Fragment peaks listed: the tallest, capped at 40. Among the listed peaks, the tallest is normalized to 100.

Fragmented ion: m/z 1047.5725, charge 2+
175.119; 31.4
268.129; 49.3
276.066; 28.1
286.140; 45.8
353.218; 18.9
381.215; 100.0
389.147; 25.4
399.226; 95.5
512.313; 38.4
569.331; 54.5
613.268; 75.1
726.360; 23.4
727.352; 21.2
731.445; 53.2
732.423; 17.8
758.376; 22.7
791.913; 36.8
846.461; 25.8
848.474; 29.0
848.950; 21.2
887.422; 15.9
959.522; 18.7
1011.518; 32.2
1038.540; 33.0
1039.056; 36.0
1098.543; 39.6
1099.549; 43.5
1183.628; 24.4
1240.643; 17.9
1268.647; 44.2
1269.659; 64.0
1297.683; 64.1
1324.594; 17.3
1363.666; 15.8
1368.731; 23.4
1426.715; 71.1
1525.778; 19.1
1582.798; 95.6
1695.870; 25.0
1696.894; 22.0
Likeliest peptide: [Formyl]-VASLIGVEGGHSIDSSLGVLR
Conf.: 0.90
Modifications: formylation on the N-terminus
Calculated monoisotopic mass: 2093.1117 Da
Precursor error: +9.0 ppm
Backbone bonds with an ion: 11 of 20
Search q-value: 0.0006
Source protein: Dipeptidase 1 (DPEP1, P16444)
Protein positions: 134-154
Organism: Homo sapiens
Measured neutral mass: 2093.130 Da
Order not shown by the fragments: V1-S3, H11-I13, S15-L20
Annotation: 175.119 -> y1, 268.129 -> b3-H2O, 286.140 -> b3, 381.215 -> b4-H2O, 399.226 -> b4, 512.313 -> b5, 569.331 -> b6, 731.445 -> y7, 791.913 -> y16++, 846.461 -> y8, 1038.540 -> precursor-H2O++, 1039.056 -> precursor-NH3++, 1183.628 -> y11, 1240.643 -> y12, 1297.683 -> y13, 1363.666 -> b14, 1426.715 -> y14, 1525.778 -> y15, 1582.798 -> y16, 1695.870 -> y17

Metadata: The biological material was derived from Homo sapiens. The sample: material: kidney biopsy, formalin-fixed paraffin-embedded; clinical group: focal segmental glomerulosclerosis (children). The sample was digested using trypsin. Recorded with HCD fragmentation (instrument: Q Exactive HF).